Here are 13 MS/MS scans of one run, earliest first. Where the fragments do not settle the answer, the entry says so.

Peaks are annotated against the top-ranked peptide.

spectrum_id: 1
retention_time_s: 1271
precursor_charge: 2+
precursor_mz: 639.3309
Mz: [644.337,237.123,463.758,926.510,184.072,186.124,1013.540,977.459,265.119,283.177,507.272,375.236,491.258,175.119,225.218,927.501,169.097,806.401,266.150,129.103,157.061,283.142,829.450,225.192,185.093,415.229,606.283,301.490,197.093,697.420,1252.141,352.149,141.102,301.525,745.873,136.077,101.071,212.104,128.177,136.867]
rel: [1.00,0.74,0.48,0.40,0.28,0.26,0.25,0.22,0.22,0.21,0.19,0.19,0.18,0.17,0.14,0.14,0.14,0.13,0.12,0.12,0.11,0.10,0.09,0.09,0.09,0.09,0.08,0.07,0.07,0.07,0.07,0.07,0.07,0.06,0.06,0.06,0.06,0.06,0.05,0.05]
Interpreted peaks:
175.119  y1
375.236  y3
644.337  y6
829.450  y7
415.229  y7(2+)
926.510  y8
463.758  y8(2+)
1013.540  y9
507.272  y9(2+)
265.119  b2
352.149  b3
237.123  a2
185.093  internal SP
283.177  internal PK(cam)
136.077  immonium Y
Candidate sequences:
  TYSPK(cam)PGDVTR - moderate

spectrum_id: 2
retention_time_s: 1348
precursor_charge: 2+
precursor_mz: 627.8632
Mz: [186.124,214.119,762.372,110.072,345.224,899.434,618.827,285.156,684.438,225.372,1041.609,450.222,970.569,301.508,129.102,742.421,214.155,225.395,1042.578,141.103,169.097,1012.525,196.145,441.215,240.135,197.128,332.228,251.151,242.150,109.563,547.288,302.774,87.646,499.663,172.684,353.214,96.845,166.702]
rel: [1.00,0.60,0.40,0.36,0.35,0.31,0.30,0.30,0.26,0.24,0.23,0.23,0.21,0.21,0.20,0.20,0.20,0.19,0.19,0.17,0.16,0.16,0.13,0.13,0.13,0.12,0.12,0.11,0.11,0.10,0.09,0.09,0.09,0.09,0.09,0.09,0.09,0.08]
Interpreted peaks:
332.228  y2
684.438  y6
970.569  y10
1041.609  y11
214.119  b2
285.156  b3
129.102  y1-18
186.124  a2
240.135  internal PAA
242.150  internal VAA
Candidate sequences:
  NVAAGASPAALK(cam)K - very weak

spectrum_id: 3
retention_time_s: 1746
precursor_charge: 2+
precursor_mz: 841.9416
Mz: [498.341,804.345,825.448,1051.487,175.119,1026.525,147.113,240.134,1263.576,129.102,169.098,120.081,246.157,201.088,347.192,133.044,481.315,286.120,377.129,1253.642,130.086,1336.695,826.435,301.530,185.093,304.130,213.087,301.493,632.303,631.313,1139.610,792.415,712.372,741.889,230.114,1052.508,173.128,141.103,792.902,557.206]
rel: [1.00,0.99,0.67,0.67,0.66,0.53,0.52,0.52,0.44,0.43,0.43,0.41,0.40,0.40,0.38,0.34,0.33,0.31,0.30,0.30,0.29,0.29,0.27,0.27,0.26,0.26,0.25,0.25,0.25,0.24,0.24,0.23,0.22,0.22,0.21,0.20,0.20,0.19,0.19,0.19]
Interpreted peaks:
147.113  y1
347.192  y3
1026.525  y9
1139.610  y10
1253.642  y11
741.889  y13(2+)
792.415  y14(2+)
1336.695  b12
129.102  y1-18
130.086  y1-17
173.128  a2
Candidate sequences:
  VTTQNLTVH(cam)AVDAEK - weak
  VTTQNLTVHAVD(cam)AEK - very weak

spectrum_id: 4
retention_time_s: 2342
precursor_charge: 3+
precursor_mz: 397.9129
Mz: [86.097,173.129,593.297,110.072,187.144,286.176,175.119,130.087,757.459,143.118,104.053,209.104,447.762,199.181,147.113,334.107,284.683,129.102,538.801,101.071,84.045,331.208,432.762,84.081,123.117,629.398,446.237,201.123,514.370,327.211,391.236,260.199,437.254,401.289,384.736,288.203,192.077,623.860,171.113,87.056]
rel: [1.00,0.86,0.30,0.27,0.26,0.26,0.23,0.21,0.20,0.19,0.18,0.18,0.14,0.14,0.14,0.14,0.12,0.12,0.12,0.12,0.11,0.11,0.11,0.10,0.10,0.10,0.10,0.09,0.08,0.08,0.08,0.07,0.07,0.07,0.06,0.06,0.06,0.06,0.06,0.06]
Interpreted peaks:
175.119  y1
288.203  y2
401.289  y3
514.370  y4
629.398  y5
757.459  y6
447.762  y7(2+)
199.181  a2
84.045  immonium Q-17
86.097  immonium L/I
101.071  immonium Q
110.072  immonium H
Candidate sequences:
  LLAHQDLLIR - very strong

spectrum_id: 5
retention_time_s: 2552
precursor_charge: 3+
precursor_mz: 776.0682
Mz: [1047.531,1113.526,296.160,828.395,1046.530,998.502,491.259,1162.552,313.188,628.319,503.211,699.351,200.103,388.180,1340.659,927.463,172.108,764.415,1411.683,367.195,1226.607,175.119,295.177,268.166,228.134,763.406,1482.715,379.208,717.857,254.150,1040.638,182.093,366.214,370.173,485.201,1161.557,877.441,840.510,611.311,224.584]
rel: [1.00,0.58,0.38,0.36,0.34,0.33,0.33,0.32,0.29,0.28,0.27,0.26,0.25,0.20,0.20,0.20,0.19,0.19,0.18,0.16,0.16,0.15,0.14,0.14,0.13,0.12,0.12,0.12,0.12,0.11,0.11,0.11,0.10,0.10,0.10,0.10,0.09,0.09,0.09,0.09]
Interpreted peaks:
175.119  y1
491.259  y5
628.319  y6
699.351  y7
828.395  y8
927.463  y9
998.502  y10
1113.526  y11
1226.607  y12
1340.659  y13
1411.683  y14
1482.715  y15
877.441  y18(2+)
200.103  b2
313.188  b3
182.093  b2-18
295.177  b3-18
296.160  b3-17
366.214  b4-18
367.195  b4-17
611.311  b7-18
172.108  a2
228.134  internal NI
Candidate sequences:
  QALASTGLTAANIDAVEAHGTGTR via the M+1 peak - very strong

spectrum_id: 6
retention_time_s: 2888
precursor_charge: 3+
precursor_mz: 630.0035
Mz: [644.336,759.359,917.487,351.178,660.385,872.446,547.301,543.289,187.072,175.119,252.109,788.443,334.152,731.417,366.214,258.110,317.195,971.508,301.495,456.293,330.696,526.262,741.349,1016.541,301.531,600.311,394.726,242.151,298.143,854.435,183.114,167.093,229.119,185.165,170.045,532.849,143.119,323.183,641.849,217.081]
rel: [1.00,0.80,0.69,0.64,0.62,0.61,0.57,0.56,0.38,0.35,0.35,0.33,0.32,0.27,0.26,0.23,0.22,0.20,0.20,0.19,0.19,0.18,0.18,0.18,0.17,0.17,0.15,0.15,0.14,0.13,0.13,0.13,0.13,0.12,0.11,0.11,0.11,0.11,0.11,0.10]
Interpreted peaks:
175.119  y1
317.195  y3
543.289  y5
644.336  y6
759.359  y7
872.446  y8
971.508  y9
252.109  b2
351.178  b3
547.301  b5
660.385  b6
330.696  b6(2+)
731.417  b7
366.214  b7(2+)
788.443  b8
394.726  b8(2+)
917.487  b9
1016.541  b10
526.262  y5-17
741.349  y7-18
854.435  y8-18
167.093  a1
323.183  a3
187.072  internal GE
217.081  internal DT
229.119  internal EV
242.151  internal LAG
258.110  internal AGE
298.143  internal PEA
Candidate sequences:
  (cam)-HGVPVLAGEVIDTPEAAR - very weak
  H(cam)GVPVLAGEVIDTPEAAR - very weak

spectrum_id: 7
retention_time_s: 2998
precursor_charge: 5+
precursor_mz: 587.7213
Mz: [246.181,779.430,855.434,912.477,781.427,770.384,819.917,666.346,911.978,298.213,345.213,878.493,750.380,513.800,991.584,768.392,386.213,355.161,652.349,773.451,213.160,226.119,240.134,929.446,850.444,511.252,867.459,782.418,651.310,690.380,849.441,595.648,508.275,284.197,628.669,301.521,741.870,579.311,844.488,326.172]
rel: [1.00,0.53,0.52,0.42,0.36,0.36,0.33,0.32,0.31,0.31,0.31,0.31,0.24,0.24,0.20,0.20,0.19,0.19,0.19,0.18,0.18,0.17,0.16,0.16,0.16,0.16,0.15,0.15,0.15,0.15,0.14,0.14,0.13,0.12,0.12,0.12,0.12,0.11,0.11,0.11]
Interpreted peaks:
246.181  y2
513.800  y9(2+)
595.648  y16(3+)
628.669  y17(3+)
652.349  y18(3+)
768.392  b7
867.459  b8
240.134  b2-18
651.310  b6-18
750.380  b7-18
849.441  b8-18
284.197  internal VLA
326.172  internal PLD
355.161  internal PQE
511.252  internal PQEGV
850.444  b8-18 M+1
Candidate sequences:
  EKPQEGVVLAVGPGRFEN(deam)GERLPLDVK - weak

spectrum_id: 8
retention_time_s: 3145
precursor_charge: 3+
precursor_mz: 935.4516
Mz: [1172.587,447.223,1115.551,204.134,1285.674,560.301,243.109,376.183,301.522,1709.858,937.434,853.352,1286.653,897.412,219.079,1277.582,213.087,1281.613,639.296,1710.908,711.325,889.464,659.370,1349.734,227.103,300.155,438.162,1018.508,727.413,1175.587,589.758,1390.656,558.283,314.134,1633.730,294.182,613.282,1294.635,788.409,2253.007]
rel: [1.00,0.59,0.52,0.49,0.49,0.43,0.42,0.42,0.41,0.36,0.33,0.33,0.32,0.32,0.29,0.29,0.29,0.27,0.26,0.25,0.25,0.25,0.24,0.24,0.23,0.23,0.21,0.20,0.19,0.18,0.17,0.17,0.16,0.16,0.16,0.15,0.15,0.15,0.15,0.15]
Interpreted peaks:
204.134  y2
376.183  y4
447.223  y5
560.301  y6
659.370  y7
788.409  y8
889.464  y9
1018.508  y10
1115.551  y11
558.283  y11(2+)
1172.587  y12
1285.674  y13
1175.587  y23(2+)
1281.613  y25(2+)
243.109  b3
438.162  b5-17
213.087  internal PD
227.103  internal PE
314.134  internal PDT
Candidate sequences:
  AGNPDTMDGVHPDLVIGPETEVIAGN(deam)GK - strong

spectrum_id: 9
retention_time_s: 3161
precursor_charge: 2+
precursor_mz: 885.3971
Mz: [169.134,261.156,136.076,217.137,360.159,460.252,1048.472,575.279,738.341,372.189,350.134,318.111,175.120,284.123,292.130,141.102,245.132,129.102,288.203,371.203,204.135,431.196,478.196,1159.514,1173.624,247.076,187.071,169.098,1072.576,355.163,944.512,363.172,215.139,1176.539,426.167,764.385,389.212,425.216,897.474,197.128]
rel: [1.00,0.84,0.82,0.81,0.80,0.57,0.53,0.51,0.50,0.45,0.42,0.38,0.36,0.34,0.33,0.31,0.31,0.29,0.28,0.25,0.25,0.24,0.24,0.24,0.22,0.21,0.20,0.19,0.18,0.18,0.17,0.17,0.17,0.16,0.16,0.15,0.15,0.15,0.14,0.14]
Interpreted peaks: none
Candidate sequences: unassigned

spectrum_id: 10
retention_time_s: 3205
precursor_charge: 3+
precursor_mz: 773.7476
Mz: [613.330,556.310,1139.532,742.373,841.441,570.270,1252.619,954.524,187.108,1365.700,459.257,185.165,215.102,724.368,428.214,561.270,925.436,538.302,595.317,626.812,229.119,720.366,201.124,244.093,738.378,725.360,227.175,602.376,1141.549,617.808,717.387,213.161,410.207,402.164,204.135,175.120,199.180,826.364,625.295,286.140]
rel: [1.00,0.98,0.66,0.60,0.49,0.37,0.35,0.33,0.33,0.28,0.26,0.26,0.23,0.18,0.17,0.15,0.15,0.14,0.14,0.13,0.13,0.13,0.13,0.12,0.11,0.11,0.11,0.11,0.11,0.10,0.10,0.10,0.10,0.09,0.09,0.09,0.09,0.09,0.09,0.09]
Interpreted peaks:
175.120  y1
826.364  b9
925.436  b10
1252.619  b13
Candidate sequences:
  (cam)-EAGAPANSAVVIDVHGPIEFLR - very weak
  ALAGNPGPYQVIAADGIRPPWR - very weak

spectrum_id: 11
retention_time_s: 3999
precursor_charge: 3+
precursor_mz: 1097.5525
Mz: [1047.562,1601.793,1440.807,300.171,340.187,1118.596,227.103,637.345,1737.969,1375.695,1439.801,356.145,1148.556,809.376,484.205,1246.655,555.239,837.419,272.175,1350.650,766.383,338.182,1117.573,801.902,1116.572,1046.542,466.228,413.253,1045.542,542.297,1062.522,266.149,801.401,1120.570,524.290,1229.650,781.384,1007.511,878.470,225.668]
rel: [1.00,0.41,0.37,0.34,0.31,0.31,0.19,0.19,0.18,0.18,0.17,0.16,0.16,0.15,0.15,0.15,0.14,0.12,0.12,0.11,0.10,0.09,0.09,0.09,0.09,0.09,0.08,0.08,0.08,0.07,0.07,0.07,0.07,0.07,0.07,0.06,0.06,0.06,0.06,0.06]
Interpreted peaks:
338.182  y2
637.345  y4
766.383  y5
837.419  y6
1047.562  y8
524.290  y8(2+)
1118.596  y9
1246.655  y10
1375.695  y11
1601.793  y13
801.401  y13(2+)
300.171  b2
413.253  b3
542.297  b4
878.470  b8
1007.511  b9
272.175  a2
227.103  internal EP
266.149  internal PPA
340.187  internal IEP
356.145  internal EPE
466.228  internal PPAAE
484.205  internal PEEQ
555.239  internal PEEQA
801.902  y13(2+) M+1
Candidate sequences:
  LWIEPPAAEGTGGAPLEPEEQAPLAEWLYR - very strong

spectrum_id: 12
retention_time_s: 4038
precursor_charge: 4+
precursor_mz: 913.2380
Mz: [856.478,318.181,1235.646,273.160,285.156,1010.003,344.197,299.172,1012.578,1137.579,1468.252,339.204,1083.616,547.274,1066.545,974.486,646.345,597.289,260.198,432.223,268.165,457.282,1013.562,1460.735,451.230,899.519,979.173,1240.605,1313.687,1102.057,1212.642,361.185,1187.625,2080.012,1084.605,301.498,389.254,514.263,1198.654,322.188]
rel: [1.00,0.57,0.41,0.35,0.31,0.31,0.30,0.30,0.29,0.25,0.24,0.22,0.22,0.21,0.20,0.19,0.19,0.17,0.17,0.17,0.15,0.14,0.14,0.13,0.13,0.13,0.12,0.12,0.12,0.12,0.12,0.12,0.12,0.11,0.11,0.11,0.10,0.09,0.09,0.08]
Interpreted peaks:
260.198  y2
547.274  y5
646.345  y6
856.478  y8
1012.578  y10
1083.616  y11
1212.642  y12
1313.687  y13
1460.735  y14
1468.252  y27(2+)
979.173  y27(3+)
318.181  b3
514.263  b5-17
285.156  internal VNA
299.172  internal NAL
344.197  internal PVF
361.185  internal FVN
432.223  internal AFVN
457.282  internal LPVF
597.289  internal PIVGDD
Candidate sequences:
  VAFVNALPVFIAGTKEW(diox)ADKFTEAGVPIVGDDIK - very weak

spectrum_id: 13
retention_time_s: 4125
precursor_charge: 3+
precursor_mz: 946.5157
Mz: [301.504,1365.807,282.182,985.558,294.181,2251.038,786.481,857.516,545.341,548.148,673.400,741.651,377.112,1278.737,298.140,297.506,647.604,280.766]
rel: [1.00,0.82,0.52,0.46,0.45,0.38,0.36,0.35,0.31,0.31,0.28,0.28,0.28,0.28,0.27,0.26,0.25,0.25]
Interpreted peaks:
545.341  y5
673.400  y6
786.481  y7
857.516  y8
1365.807  y13
282.182  b3
298.140  internal PAE
377.112  internal C(cam)TD
Candidate sequences:
  LPAEENELVC(cam)TDVPALVQAIQSLAVR via the M+2 peak - weak

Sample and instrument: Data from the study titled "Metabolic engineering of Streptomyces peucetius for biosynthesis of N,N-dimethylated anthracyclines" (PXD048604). The sample originates from Streptomyces peucetius subsp. caesius. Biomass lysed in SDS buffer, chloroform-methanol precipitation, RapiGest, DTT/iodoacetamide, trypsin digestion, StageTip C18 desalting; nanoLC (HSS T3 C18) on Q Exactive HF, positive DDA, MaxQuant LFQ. Digested with trypsin. Setup: Q Exactive HF, HCD.